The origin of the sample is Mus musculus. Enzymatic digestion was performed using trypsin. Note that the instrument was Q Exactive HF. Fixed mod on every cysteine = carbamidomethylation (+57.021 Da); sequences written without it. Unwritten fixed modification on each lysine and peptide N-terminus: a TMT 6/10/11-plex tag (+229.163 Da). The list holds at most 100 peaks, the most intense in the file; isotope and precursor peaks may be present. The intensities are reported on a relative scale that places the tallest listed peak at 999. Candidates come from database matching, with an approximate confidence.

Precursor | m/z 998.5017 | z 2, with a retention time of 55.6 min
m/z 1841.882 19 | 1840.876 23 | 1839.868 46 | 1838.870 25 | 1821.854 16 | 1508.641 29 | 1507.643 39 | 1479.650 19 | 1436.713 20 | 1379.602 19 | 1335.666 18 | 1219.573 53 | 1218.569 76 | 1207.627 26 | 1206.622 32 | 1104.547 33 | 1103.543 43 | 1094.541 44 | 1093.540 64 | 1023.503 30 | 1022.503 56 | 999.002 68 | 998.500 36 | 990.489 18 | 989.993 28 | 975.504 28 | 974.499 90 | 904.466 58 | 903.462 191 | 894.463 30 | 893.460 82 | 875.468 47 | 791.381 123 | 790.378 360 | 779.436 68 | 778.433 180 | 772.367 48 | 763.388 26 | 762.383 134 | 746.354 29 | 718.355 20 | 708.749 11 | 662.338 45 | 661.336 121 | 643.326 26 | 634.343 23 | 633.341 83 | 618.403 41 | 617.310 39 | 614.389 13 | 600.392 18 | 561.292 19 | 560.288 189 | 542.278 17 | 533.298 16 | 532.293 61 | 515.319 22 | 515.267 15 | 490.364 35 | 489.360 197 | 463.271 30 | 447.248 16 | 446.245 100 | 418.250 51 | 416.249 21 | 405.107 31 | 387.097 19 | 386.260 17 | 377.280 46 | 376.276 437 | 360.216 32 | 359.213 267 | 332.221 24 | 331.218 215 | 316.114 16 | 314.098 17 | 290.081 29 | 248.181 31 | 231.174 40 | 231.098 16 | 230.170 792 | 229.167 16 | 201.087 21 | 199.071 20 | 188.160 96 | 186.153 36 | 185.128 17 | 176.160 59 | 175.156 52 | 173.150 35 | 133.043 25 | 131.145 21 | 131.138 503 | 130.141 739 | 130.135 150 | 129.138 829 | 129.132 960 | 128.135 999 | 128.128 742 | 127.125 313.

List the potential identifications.
ESNTELAEDCEIK
Probability: 99%

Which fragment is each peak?
376.28 (y1+ +K); 489.36 (y2+ +I); 618.40 (y3+ +E); 778.43 (y4+ +C); 893.46 (y5+ +D); 1022.50 (y6+ +E); 1093.54 (y7+ +A); 1206.62 (y8+ +L); 1335.67 (y9+ +E); 1436.71 (y10+ +T); 359.21 (b1+ +E); 446.25 (b2+ +S); 560.29 (b3+ +N); 661.34 (b4+ +T); 790.38 (b5+ +E); 903.46 (b6+ +L); 974.50 (b7+ +A); 1103.54 (b8+ +E); 1218.57 (b9+ +D); 1507.64 (b11+ +CE); 600.39 (y3-H2O+); 542.28 (b3-H2O+); 643.33 (b4-H2O+); 772.37 (b5-H2O+); 331.22 (a1+); 418.25 (a2+); 532.29 (a3+); 633.34 (a4+); 762.38 (a5+); 875.47 (a6+); 1479.65 (a11+); 989.99 (p-NH3++); 998.50 (p++); 185.13 (int LA); 201.09 (int AE); 231.10 (int TE); 290.08 (int CE); 316.11 (int AED); 387.10 (int EDC-H2O); 405.11 (int EDC); 133.04 (imm(C(cam))); 230.17 (tag ion); 127.13 (reporter ion); 128.13 (reporter ion); 128.14 (reporter ion); 129.13 (reporter ion); 129.14 (reporter ion); 130.14 (reporter ion); 130.14 (reporter ion); 131.14 (reporter ion); 131.15 (reporter ion); 231.17 (tag ion iso1); 332.22 (a1+ iso1); 360.22 (b1+ iso1); 377.28 (y1+ iso1); 447.25 (b2+ iso1); 490.36 (y2+ iso1); 533.30 (a3+ iso1); 561.29 (b3+ iso1); 634.34 (a4+ iso1); 662.34 (b4+ iso1); 763.39 (a5+ iso1); 779.44 (y4+ iso1); 791.38 (b5+ iso1); 894.46 (y5+ iso1); 904.47 (b6+ iso1); 975.50 (b7+ iso1); 990.49 (p-NH3++ iso1); 999.00 (p++ iso1); 1023.50 (y6+ iso1); 1094.54 (y7+ iso1); 1104.55 (b8+ iso1); 1207.63 (y8+ iso1); 1219.57 (b9+ iso1); 1508.64 (b11+ iso1)

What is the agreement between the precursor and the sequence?
theoretical_mz=998.5009; error=+0.8 ppm.

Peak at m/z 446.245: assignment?
m/z 446.245 is identified as b2+, representing the first 2 residues (ES), charge 1+.

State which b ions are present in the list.
b1, b2, b3, b4, b5, b6, b7, b8, b9 and b11.

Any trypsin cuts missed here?
Zero missed sites.